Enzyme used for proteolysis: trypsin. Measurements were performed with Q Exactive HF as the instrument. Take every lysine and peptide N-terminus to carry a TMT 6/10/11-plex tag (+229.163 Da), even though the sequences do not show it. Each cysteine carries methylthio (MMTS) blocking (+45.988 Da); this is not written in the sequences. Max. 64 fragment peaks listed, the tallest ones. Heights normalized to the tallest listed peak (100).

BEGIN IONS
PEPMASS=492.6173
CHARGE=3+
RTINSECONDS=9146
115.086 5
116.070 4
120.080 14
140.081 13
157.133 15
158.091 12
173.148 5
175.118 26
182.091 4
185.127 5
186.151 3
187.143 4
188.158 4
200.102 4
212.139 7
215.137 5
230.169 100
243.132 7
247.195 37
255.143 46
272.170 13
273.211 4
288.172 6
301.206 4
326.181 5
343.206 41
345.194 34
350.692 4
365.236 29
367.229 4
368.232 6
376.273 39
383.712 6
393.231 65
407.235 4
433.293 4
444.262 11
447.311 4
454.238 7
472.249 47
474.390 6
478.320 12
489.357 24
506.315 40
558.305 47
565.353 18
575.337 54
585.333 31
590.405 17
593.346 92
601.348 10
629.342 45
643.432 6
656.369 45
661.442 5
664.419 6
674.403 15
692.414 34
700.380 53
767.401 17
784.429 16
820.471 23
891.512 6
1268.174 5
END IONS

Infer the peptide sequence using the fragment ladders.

The precursor at m/z 492.6173 with charge 3+ has a neutral mass of 1474.830 Da.

We read the y series from the C-terminus, starting from water plus a proton (19.018):
y1 175.118: +156.100 = R
y2 272.170: +97.052 = P
y3 343.206: +71.036 = A
y4 472.249: +129.043 = E
y5 585.333: +113.084 = L/I
y6 656.369: +71.036 = A
y7 784.429: +128.060 = Q
End of the y ladder to MH+: 691.41 = a gap, left open

The b ions, taken from the N-terminus, build up from a proton (1.007):
b1 393.231: +392.224 = Y with the terminal +229.16
b2 506.315: +113.084 = L/I
b3 593.346: +87.031 = S
b4 692.414: +99.068 = V
b5 820.471: +128.057 = Q
b6 891.512: +71.041 = A

The sequence assigned to this spectrum is YLSVQALEAPR, and its computed mass is 1474.835 Da. The ladders do not distinguish L from I.

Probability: 99%
Assignments: 230.169: intact tag | 593.346: b3+ | 393.231: b1+ | 575.337: b3-H2O+ | 472.249: y4+ | 255.143: y2-NH3+ | 656.369: y6+ | 343.206: y3+ | 506.315: b2+ | 692.414: b4+ | 585.333: y5+ | 365.236: a1+ | 175.118: y1+ | 820.471: b5+ | 565.353: a3+ | 767.401: y7-NH3+ | 784.429: y7+ | 157.133: int(AL-CO) | 674.403: b4-H2O+ | 272.170: y2+ | 478.320: a2+ | 158.091: y1-NH3+ | 243.132: int(LE) | 454.238: y4-H2O+ | 891.512: b6+ | 383.712: y7-H2O++ | 664.419: a4+ | 185.127: int(AL) | 215.137: int(LE-CO) | 326.181: y3-NH3+ | 200.102: int(QA)